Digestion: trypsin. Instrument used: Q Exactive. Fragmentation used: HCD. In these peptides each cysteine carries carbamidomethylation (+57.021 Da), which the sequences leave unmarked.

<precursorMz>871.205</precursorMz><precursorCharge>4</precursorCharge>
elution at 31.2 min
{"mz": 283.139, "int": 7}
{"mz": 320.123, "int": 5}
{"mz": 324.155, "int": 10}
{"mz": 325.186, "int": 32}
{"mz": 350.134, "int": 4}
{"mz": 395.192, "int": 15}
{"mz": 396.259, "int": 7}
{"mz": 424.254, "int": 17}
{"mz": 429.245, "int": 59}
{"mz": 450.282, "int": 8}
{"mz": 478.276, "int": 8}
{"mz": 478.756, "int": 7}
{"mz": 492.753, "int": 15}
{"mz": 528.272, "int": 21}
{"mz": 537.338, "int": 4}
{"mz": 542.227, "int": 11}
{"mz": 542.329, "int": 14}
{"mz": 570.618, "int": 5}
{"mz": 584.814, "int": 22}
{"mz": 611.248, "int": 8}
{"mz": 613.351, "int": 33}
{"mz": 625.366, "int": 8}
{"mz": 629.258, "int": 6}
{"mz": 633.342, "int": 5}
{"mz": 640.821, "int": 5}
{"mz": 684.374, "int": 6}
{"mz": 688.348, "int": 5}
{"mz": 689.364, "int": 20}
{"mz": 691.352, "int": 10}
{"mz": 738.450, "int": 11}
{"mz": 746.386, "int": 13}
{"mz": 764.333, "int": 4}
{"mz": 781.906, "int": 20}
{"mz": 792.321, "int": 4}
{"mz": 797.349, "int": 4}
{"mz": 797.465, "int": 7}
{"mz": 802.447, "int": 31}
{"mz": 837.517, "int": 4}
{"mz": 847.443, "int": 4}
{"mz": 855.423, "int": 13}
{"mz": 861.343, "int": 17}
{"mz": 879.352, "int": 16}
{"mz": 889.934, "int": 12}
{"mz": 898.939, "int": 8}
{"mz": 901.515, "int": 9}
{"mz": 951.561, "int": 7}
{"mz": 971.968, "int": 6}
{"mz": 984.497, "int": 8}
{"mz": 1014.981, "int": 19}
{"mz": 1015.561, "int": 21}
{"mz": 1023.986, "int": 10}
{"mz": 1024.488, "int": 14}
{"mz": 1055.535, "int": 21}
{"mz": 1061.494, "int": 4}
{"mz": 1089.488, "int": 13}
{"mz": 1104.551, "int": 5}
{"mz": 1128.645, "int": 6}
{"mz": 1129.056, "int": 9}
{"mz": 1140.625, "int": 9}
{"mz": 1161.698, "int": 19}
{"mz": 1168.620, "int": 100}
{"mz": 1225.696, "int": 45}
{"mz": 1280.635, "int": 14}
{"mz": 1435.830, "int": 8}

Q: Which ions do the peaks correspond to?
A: internal PGQ = 283.139; internal PPE = 324.155; internal PLN = 325.186; internal PPEA = 395.192; internal PLNV = 424.254; y4 = 429.245; a4 = 450.282; b4 = 478.276; b9²⁺ = 492.753; b10²⁺ = 528.272; internal PLNVI = 537.338; internal PPEAM[Oxidation] = 542.227; y5 = 542.329; b16³⁺ = 570.618; b11²⁺ = 584.814; y11²⁺ = 613.351; y6-CH4SO = 625.366; internal PPEAM[Oxidation]S = 629.258; b12²⁺ = 633.342; internal PLNVIM[Oxidation] = 684.374; y7-CH4SO = 738.450; b14²⁺ = 746.386; b15²⁺ = 781.906; y7 = 802.447; y8-CH4SO = 837.517; b8 = 847.443; b16²⁺ = 855.423; b17-H2O²⁺ = 889.934; b17²⁺ = 898.939; y8 = 901.515; y9-CH4SO = 951.561; b9 = 984.497; b19-H2O²⁺ = 1014.981; y9 = 1015.561; b19²⁺ = 1023.986; b19²⁺ 13C = 1024.488; b10 = 1055.535; y10 = 1128.645; b21²⁺ = 1129.056; a11 = 1140.625; y11-CH4SO = 1161.698; b11 = 1168.620; y11 = 1225.696; y13 = 1435.830

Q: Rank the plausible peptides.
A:
* ILNHPNTGHALPPEAM[Oxidation]SYSPIPLNVIM[Oxidation]LPGQK, probability 99%

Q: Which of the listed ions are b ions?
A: b4, b8, b9, b10, b11, b12, b14, b15, b16, b17, b19 and b21.